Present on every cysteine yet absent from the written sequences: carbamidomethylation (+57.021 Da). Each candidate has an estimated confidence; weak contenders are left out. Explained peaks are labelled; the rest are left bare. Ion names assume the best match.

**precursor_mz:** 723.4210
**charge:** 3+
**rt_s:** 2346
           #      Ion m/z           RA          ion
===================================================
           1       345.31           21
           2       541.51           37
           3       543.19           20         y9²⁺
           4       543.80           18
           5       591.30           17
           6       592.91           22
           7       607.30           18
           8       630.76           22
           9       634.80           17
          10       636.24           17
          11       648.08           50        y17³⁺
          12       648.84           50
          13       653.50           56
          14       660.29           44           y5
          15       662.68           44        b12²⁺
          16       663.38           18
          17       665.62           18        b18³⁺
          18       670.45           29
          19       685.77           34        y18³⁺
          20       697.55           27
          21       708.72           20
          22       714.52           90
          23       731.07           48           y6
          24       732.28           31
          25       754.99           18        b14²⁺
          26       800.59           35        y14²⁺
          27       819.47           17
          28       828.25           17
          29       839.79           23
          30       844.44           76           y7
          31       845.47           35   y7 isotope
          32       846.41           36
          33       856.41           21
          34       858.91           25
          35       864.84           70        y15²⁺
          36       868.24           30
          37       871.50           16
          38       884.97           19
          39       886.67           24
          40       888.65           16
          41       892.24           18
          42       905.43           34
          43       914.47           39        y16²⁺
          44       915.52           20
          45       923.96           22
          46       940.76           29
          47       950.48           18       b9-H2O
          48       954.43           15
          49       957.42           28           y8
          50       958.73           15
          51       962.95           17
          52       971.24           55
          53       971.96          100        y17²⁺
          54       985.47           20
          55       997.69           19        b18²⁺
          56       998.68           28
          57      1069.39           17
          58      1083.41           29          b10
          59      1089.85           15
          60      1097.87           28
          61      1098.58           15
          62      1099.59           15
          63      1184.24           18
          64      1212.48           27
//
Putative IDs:
1) ILNVEKASIDKILANEEIR, 0.99
PTMs: none
Elemental formula: C95H166N26O31
Mass error: +9.2 ppm
Bond coverage: 11 of 18
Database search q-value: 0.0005
From protein: DNA gyrase subunit B (gyrB, A0A2T5IIJ3)
Position in protein: 461-479
Taxon: Trichococcus patagoniensis
Order not fixed by the main ion series: K6-D10, N15-I18

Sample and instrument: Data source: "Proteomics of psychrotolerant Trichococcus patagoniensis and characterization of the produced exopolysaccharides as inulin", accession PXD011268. The sample under study is from Trichococcus patagoniensis. Digestion was done with trypsin. Note that the data were acquired on LTQ Orbitrap with CID fragmentation. Fragment m/z values are accurate only to about 0.5.